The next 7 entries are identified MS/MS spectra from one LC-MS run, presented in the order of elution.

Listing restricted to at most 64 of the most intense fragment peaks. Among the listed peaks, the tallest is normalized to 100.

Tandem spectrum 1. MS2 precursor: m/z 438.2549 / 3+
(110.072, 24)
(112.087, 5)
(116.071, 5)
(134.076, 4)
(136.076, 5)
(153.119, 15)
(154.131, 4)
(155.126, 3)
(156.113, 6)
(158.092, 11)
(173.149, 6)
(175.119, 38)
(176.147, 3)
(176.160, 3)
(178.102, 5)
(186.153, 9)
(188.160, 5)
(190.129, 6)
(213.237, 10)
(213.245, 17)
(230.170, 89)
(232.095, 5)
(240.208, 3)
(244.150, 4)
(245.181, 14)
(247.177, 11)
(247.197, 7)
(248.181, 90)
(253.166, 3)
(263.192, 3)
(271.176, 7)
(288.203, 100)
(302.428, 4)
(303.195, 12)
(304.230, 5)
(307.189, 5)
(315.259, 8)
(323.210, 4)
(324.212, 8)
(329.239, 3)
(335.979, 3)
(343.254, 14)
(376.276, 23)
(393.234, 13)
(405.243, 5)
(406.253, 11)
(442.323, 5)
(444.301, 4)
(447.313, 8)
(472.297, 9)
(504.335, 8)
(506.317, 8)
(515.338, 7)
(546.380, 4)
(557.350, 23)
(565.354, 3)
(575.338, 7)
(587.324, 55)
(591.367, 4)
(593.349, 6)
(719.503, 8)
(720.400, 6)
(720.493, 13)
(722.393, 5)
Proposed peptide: (tmt)-YLSESGAK(tmt)
Posterior probability: 90%
Residues the ladder does not order: none
Fragment assignments: 136.076 -> imm Y; 230.170 -> cleaved tag; 376.276 -> y1; 393.234 -> b1; 447.313 -> y2; 504.335 -> y3; 506.317 -> b2; 565.354 -> a3; 575.338 -> b3-H2O; 591.367 -> y4; 593.349 -> b3; 722.393 -> b4

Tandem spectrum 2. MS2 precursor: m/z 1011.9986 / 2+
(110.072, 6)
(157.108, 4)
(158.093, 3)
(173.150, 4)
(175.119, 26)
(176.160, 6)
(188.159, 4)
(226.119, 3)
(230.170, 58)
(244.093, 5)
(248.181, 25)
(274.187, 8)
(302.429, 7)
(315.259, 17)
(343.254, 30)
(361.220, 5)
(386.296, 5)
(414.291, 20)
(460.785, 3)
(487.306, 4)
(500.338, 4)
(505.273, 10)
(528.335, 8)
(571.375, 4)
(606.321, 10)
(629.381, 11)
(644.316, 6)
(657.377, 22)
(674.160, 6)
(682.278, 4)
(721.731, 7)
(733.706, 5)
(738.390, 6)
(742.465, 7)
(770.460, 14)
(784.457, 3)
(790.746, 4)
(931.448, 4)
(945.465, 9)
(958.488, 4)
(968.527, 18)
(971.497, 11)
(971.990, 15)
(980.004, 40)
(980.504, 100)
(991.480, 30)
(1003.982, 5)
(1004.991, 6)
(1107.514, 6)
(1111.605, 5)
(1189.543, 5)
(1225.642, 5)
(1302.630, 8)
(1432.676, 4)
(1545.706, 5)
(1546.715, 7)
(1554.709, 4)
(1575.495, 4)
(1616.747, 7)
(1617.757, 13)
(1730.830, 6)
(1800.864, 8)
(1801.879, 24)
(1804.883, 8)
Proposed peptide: (tmt)-LANELM(ox)DAANETGSSVR
Posterior probability: 99%
Residues the ladder does not order: M6-D7, A8-E11, G13-S14
Fragment assignments: 157.108 -> y1-H2O; 158.093 -> y1-NH3; 175.119 -> y1; 230.170 -> cleaved tag; 274.187 -> y2; 315.259 -> a1; 343.254 -> b1; 361.220 -> y3; 386.296 -> a2; 414.291 -> b2; 500.338 -> a3; 505.273 -> y5; 528.335 -> b3; 606.321 -> y6; 629.381 -> a4; 657.377 -> b4; 742.465 -> a5; 770.460 -> b5; 968.527 -> b7-CH4SO; 980.004 -> precursor-CH4SO++; 991.480 -> y10; 1189.543 -> y12-CH4SO; 1302.630 -> y13-CH4SO; 1545.706 -> y15-CH4SO; 1546.715 -> y15-CH4SO M+1; 1616.747 -> y16-CH4SO

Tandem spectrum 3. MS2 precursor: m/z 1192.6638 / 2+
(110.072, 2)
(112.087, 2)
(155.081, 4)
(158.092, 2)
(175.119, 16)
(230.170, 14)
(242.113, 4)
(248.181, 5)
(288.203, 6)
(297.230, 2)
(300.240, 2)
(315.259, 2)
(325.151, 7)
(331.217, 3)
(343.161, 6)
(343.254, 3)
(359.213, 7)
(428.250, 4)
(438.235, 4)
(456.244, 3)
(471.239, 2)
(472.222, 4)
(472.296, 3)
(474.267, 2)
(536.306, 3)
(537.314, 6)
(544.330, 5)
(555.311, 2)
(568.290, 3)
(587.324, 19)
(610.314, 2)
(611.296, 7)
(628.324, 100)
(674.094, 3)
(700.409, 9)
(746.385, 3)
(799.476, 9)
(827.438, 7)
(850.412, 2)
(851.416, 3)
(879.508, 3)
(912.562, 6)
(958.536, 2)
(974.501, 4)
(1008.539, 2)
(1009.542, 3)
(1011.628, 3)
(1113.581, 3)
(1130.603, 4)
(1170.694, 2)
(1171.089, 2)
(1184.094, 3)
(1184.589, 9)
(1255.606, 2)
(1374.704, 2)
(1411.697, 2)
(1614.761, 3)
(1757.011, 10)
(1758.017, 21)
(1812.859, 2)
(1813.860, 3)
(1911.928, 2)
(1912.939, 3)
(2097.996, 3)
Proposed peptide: (tmt)-ELDLVLVSDK(tmt)ADPPVC(cam)R
Posterior probability: 99%
Residues the ladder does not order: S8-D12, P13-C16
Fragment assignments: 112.087 -> imm R-NH3; 158.092 -> y1-NH3; 175.119 -> y1; 230.170 -> cleaved tag; 331.217 -> a1; 359.213 -> b1; 472.296 -> b2; 544.330 -> internal DK(tmt)A; 587.324 -> b3; 611.296 -> y5-NH3; 628.324 -> y5; 700.409 -> b4; 799.476 -> b5; 912.562 -> b6; 1011.628 -> b7; 1757.011 -> b12

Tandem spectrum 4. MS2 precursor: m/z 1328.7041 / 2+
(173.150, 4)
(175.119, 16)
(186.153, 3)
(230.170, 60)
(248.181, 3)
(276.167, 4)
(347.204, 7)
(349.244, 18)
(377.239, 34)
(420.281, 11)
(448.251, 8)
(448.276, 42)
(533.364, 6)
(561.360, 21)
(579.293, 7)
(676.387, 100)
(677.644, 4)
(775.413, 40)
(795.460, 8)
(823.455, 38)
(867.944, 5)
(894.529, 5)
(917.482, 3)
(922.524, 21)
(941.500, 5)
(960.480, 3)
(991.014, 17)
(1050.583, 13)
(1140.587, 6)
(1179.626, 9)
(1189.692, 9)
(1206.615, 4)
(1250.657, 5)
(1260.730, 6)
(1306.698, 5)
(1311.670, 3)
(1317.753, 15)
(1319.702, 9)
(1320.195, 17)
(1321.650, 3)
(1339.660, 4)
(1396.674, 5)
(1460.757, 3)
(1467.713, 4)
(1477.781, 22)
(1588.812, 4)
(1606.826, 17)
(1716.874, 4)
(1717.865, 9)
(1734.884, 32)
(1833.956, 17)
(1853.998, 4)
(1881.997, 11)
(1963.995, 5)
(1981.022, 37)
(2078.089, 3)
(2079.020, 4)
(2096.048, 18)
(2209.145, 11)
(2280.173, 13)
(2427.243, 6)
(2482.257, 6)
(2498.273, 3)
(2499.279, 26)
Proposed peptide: (tmt)-FALDFVQEC(cam)GAGK(tmt)PVMTATR
Posterior probability: 99%
Residues the ladder does not order: G12-K13, P14-V15
Fragment assignments: 175.119 -> y1; 230.170 -> cleaved tag; 276.167 -> y2; 347.204 -> y3; 349.244 -> a1; 377.239 -> b1; 420.281 -> a2; 448.251 -> y4; 448.276 -> b2; 533.364 -> a3; 561.360 -> b3; 579.293 -> y5; 676.387 -> b4; 775.413 -> y7; 795.460 -> a5; 823.455 -> b5; 867.944 -> y14++; 894.529 -> a6; 917.482 -> y15++; 922.524 -> b6; 941.500 -> b13++; 991.014 -> y16++; 1050.583 -> b7; 1140.587 -> y19++; 1179.626 -> b8; 1189.692 -> y9; 1260.730 -> y10; 1317.753 -> y11; 1319.702 -> precursor-H2O++; 1320.195 -> precursor-NH3++; 1321.650 -> b9-H2O; 1339.660 -> b9; 1396.674 -> b10; 1460.757 -> y12-NH3; 1467.713 -> b11; 1477.781 -> y12; 1588.812 -> y13-H2O; 1606.826 -> y13; 1716.874 -> y14-H2O; 1717.865 -> y14-NH3; 1734.884 -> y14; 1833.956 -> y15; 1853.998 -> a13; 1881.997 -> b13; 1963.995 -> y16-NH3; 1981.022 -> y16; 2079.020 -> y17-NH3; 2096.048 -> y17; 2209.145 -> b16; 2280.173 -> y19

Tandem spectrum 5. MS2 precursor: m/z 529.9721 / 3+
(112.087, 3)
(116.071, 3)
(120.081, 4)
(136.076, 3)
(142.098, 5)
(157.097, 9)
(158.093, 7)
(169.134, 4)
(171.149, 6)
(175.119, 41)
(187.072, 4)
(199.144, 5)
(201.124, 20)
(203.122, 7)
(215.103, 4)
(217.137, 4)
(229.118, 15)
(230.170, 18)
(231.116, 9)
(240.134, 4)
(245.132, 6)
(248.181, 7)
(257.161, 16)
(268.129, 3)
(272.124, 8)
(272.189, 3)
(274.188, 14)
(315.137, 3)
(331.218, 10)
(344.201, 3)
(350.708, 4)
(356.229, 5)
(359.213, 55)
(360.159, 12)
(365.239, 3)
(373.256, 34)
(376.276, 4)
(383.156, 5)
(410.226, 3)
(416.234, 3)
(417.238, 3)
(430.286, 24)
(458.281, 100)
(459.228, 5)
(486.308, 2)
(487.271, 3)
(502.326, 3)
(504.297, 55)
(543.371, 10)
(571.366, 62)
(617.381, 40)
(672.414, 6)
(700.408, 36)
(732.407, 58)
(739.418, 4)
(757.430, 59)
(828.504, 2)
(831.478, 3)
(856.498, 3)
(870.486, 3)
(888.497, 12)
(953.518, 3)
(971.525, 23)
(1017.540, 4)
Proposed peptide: (tmt)-EVIEGVDLMVVR
Posterior probability: 99%
Residues the ladder does not order: none
Fragment assignments: 112.087 -> imm R-NH3; 157.097 -> internal GV; 158.093 -> y1-NH3; 171.149 -> internal VV-CO; 175.119 -> y1; 187.072 -> internal EG; 199.144 -> internal VV; 201.124 -> internal DL-CO; 203.122 -> internal MV-CO; 215.103 -> internal VD; 217.137 -> internal LM-CO; 229.118 -> internal DL; 230.170 -> cleaved tag; 231.116 -> internal MV; 245.132 -> internal LM; 257.161 -> y2-NH3; 272.124 -> internal GVD; 274.188 -> y2; 331.218 -> a1; 344.201 -> internal LMV; 356.229 -> y3-NH3; 359.213 -> b1; 360.159 -> internal DLM; 373.256 -> y3; 430.286 -> a2; 458.281 -> b2; 459.228 -> internal VDLM; 487.271 -> y4-NH3; 504.297 -> y4; 543.371 -> a3; 571.366 -> b3; 617.381 -> y5; 672.414 -> a4; 700.408 -> b4; 732.407 -> y6; 739.418 -> b5-H2O; 757.430 -> b5; 828.504 -> a6; 831.478 -> y7; 856.498 -> b6; 870.486 -> y8-H2O; 888.497 -> y8; 953.518 -> b7-H2O; 971.525 -> b7; 1017.540 -> y9

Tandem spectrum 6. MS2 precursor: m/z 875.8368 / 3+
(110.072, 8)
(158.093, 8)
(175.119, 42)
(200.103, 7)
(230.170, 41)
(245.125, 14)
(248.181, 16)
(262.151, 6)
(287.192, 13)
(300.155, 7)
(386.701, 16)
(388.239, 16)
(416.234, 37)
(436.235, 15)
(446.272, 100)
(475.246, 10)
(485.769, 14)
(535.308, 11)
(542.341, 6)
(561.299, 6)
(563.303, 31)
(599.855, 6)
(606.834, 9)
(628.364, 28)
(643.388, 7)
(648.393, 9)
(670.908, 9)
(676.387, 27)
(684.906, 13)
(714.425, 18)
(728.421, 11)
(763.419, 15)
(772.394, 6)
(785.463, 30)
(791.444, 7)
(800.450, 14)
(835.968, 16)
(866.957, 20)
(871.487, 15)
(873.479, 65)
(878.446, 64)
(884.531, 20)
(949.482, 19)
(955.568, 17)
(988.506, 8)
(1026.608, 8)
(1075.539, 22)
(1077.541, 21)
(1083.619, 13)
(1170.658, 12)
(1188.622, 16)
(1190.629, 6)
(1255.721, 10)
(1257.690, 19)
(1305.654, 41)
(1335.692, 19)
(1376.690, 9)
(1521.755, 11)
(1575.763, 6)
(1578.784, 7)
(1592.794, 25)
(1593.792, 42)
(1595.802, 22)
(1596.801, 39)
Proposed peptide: (tmt)-LAREEGLLSGISSGAAVAAAVQVAR
Posterior probability: 99%
Residues the ladder does not order: L1-S9, A20-A24
Fragment assignments: 158.093 -> y1-NH3; 175.119 -> y1; 200.103 -> internal GAA; 230.170 -> cleaved tag; 300.155 -> internal EGL; 599.855 -> b9++; 628.364 -> b10++; 643.388 -> y6; 676.387 -> b11-NH3++; 684.906 -> b11++; 714.425 -> y7; 728.421 -> b12++; 763.419 -> b13-NH3++; 785.463 -> y8; 791.444 -> b14-H2O++; 800.450 -> b14++; 835.968 -> b15++; 871.487 -> b16++; 884.531 -> y9; 955.568 -> y10; 1026.608 -> y11; 1083.619 -> y12; 1170.658 -> y13; 1255.721 -> b10; 1257.690 -> y14
Apparently also in the isolation window: (tmt)-GEFLSDAQLDALSR, charge 2, m/z 875.96; its peaks: 262.151 -> y2; 416.234 -> b2; 446.272 -> y4; 561.299 -> y5; 563.303 -> b3; 873.479 -> y8; 878.446 -> b6; 949.482 -> b7; 988.506 -> y9; 1075.539 -> y10; 1077.541 -> b8; 1188.622 -> y11; 1190.629 -> b9; 1305.654 -> b10; 1335.692 -> y12; 1376.690 -> b11

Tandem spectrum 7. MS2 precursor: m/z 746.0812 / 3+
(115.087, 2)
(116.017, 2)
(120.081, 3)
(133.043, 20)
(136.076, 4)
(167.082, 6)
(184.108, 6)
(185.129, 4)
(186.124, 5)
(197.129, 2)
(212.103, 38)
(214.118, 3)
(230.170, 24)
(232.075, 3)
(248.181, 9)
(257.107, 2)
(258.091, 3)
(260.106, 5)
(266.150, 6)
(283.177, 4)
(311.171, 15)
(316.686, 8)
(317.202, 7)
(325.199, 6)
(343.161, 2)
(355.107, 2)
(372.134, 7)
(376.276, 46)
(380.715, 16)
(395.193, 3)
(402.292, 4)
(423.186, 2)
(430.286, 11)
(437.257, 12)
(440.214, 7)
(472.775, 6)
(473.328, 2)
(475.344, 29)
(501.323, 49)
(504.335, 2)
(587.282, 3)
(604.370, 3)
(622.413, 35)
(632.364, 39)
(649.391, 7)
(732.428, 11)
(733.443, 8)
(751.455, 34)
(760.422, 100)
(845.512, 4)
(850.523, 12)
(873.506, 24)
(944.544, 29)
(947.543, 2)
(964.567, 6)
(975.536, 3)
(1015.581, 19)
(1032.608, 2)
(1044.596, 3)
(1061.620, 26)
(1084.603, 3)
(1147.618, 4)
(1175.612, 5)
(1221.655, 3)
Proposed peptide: (tmt)-SIAMQIAAC(cam)PNVEFVK(tmt)
Posterior probability: 99%
Residues the ladder does not order: none
Fragment assignments: 120.081 -> imm F; 133.043 -> imm C(cam); 184.108 -> internal PN-CO; 185.129 -> internal IA; 186.124 -> internal NV-CO; 212.103 -> internal PN; 214.118 -> internal NV; 230.170 -> cleaved tag; 232.075 -> internal AC(cam); 258.091 -> internal C(cam)P; 260.106 -> internal MQ; 311.171 -> internal PNV; 317.202 -> b1; 343.161 -> internal NVE; 372.134 -> internal C(cam)PN; 376.276 -> y1; 402.292 -> a2; 430.286 -> b2; 440.214 -> internal PNVE; 473.328 -> a3; 475.344 -> y2; 501.323 -> b3; 587.282 -> internal PNVEF; 604.370 -> a4; 622.413 -> y3; 632.364 -> b4; 732.428 -> a5; 733.443 -> y4-H2O; 751.455 -> y4; 760.422 -> b5; 845.512 -> a6; 850.523 -> y5; 873.506 -> b6; 944.544 -> b7; 947.543 -> y6-NH3; 964.567 -> y6; 1015.581 -> b8; 1044.596 -> y7-NH3; 1061.620 -> y7; 1147.618 -> a9; 1175.612 -> b9; 1221.655 -> y8

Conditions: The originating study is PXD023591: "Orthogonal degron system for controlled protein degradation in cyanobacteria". The analysed material came from Synechococcus elongatus PCC 7942 = FACHB-805. The study installs and optimizes an orthogonal degron system for inducible, controlled protein degradation in the cyanobacterium Synechococcus elongatus PCC 7942. Proteome-wide effects were assessed by TMT-labelled quantitative proteomics comparing uninduced cultures with cultures induced for 2 h and 4 h, three replicates each, all multiplexed in one run. The digest was prepared with trypsin.